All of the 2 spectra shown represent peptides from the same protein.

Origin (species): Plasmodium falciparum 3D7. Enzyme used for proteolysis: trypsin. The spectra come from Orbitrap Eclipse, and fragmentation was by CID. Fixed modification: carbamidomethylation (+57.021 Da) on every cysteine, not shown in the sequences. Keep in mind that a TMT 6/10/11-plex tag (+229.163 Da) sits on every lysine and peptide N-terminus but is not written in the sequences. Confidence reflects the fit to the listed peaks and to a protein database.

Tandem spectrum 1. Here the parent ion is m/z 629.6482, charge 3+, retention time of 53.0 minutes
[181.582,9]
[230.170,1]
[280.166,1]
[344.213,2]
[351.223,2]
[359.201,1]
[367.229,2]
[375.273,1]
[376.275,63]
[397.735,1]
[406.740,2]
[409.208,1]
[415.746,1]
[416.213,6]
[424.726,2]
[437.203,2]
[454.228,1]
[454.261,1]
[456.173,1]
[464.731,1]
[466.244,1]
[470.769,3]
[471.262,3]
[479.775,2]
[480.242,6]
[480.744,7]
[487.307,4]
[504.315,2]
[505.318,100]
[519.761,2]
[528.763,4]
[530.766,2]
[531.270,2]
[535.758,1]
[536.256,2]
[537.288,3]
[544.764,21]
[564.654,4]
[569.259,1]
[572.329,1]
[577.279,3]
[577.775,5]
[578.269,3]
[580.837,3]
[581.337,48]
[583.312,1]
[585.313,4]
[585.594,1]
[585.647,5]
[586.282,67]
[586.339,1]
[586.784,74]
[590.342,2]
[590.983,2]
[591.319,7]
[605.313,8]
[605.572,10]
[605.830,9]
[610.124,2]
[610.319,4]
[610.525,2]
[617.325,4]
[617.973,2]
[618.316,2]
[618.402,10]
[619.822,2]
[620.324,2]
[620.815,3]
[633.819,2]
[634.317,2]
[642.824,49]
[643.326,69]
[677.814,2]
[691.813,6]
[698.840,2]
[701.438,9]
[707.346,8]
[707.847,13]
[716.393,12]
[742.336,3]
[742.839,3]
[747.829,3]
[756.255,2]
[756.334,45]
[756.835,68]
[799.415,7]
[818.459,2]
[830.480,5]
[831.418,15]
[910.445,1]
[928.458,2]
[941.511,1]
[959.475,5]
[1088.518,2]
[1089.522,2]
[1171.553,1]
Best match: HSYVDQET[Phospho]LEK, probability 99%
What each peak is:
m/z 230.170: whole tag
m/z 351.223: y4-H3PO4++
m/z 367.229: b1+
m/z 376.275: y1+
m/z 415.746: y5-H3PO4++
m/z 416.213: b5++
m/z 454.261: b2+
m/z 464.731: y5++
m/z 479.775: y6-H3PO4++
m/z 480.242: b6++
m/z 480.744: b6++ isotope
m/z 487.307: y2-H2O+
m/z 505.318: y2+
m/z 519.761: y6-H2O++
m/z 528.763: y6++
m/z 535.758: b7-H2O++
m/z 536.256: b7-NH3++
m/z 537.288: y7-H3PO4++
m/z 544.764: b7++
m/z 617.325: b3+
m/z 618.402: y3+
m/z 642.824: b9-H3PO4++
m/z 643.326: b9-H3PO4++ isotope
m/z 691.813: b9++
m/z 701.438: y4-H3PO4+
m/z 707.346: b10-H3PO4++
m/z 707.847: b10-H3PO4++ isotope
m/z 716.393: b4+
m/z 756.334: b10++
m/z 756.835: b10++ isotope
m/z 799.415: y4+
m/z 830.480: y5-H3PO4+
m/z 831.418: b5+
m/z 910.445: y5-H2O+
m/z 928.458: y5+
m/z 959.475: b6+
m/z 1088.518: b7+
m/z 1089.522: b7+ isotope
m/z 1171.553: y7+

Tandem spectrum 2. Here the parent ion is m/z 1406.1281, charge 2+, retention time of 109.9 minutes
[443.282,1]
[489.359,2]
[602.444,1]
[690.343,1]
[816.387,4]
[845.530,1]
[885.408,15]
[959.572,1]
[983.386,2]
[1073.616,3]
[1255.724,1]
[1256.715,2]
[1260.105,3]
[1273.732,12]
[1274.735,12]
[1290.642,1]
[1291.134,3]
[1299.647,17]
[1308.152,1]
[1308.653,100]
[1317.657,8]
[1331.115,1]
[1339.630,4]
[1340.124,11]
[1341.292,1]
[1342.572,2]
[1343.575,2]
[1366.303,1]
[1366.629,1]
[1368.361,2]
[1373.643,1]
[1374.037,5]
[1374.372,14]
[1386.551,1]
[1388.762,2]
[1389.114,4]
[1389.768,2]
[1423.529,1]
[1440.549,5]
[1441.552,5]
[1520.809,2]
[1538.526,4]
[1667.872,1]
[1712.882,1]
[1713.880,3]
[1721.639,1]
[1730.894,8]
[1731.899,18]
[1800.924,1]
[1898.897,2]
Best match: NVSCGS[Phospho]S[Phospho]PNMDSINNNEIIK, probability 95%; alternatively NVS[Phospho]CGSS[Phospho]PNMDSINNNEIIK, probability 5%
Localization is not certain.
What each peak is for the leading candidate:
m/z 443.282: b2+
m/z 489.359: y2+
m/z 602.444: y3+
m/z 690.343: b4+
m/z 816.387: b6-H3PO4+
m/z 845.530: y5+
m/z 959.572: y6+
m/z 983.386: b7-H3PO4+
m/z 1073.616: y7+
m/z 1255.724: y9-H2O+
m/z 1256.715: y9-NH3+
m/z 1273.732: y9+
m/z 1274.735: y9+ isotope
m/z 1388.762: y10+
m/z 1389.768: y10+ isotope
m/z 1440.549: b11-H3PO4+
m/z 1441.552: b11-H3PO4+ isotope
m/z 1538.526: b11+
m/z 1712.882: y13-H2O+
m/z 1713.880: y13-NH3+
m/z 1730.894: y13+

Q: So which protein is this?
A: HECT-type E3 ubiquitin transferase (PF3D7_0704600, C0H4K6).